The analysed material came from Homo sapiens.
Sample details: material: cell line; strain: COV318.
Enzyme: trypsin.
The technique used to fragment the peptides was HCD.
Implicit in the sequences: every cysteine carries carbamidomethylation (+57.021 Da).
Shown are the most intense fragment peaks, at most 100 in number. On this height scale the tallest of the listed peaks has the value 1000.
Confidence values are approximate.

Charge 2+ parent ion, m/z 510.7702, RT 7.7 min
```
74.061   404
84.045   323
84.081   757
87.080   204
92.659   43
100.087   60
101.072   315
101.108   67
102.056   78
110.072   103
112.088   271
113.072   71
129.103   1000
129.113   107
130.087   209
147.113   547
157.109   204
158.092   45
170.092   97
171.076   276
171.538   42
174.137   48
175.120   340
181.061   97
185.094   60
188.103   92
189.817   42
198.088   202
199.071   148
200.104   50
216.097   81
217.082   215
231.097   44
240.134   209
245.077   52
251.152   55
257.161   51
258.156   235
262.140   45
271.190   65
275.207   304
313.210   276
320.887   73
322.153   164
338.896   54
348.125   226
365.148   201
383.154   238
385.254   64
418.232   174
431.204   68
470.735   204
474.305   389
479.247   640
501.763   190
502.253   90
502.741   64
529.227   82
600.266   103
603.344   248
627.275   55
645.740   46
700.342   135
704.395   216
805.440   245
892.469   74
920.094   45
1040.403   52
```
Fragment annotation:
- 147.113: y1+
- 275.207: y2+
- 474.305: y4+
- 603.344: y5+
- 704.395: y6+
- 805.440: y7+
- 892.469: y8+
- 216.097: b2+
- 129.103: y1-H2O+
- 130.087: y1-NH3+
- 385.254: y3-H2O+
- 198.088: b2-H2O+
- 199.071: b2-NH3+
- 529.227: b5-H2O+
- 600.266: b6-H2O+
- 101.072: a1+
- 188.103: a2+
- 501.763: precursor-H2O++
- 502.253: precursor-NH3++
- 74.061: imm T
- 84.045: imm E-H2O
- 84.081: imm K-NH3
- 101.108: imm K
- 102.056: imm E
Rank 1: QSTTEAQKK
Probability correct: 99%
Mods: none
Formula: C41H73N13O17
Calculated mass: 1019.5247 Da
Intensity explained: 52%
Backbone bonds with an ion: 7 of 8
From protein: Nuclear mitotic apparatus protein 1 (NUMA1, Q14980)
Position in protein: 2025-2033